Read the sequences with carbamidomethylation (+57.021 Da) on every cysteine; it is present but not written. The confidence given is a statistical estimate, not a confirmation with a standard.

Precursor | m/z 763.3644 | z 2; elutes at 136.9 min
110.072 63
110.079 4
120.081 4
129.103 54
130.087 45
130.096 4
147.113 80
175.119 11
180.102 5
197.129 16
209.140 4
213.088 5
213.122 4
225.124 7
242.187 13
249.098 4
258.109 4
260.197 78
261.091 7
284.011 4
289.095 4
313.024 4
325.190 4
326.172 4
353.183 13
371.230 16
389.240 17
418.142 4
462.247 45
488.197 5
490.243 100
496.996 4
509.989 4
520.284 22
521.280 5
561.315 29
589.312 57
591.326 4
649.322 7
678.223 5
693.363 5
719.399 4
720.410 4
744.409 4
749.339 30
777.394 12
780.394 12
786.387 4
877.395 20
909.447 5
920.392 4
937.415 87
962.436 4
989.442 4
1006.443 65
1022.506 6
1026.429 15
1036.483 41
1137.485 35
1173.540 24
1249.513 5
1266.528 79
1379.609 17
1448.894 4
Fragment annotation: y1 (147.113), y2 (260.197), y3 (389.240), y4 (520.284), y5 (649.322), y7 (937.415), y8 (1036.483), y9 (1173.540), b2 (225.124), b3 (353.183), b4 (490.243), b5 (589.312), b6 (749.339), b7 (877.395), b8 (1006.443), b9 (1137.485), b10 (1266.528), b11 (1379.609), y1-H2O (129.103), y1-NH3 (130.087), y2-H2O (242.187), y3-H2O (371.230), y7-NH3 (920.392), a2 (197.129), a3 (325.190), a4 (462.247), a5 (561.315), QE internal (258.109), EM internal (261.091), CQ internal (289.095), CQE internal (418.142), immonium H (110.072)
Peptide call: [-17.0265]-QIQHVCQEMELK
ID confidence: 0.99
Mods: cyclisation to pyroglutamate on the N-terminus; Chemical formula: C64H104N18O21S2; Calculated mass: 1524.7065 Da; Precursor mass error: +5.1 ppm; From protein: Zinc finger protein 280D (ZNF280D, Q6N043); Residues: 841-852; Taxon: Homo sapiens; Measured neutral mass: 1524.714 Da

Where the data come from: The origin of the sample is Homo sapiens. Experimental condition: strain: HEK293T; material: cells; method: Q Exactive, data-dependent MS/MS. Protein digestion was performed with trypsin. Tandem mass spectra were obtained by HCD.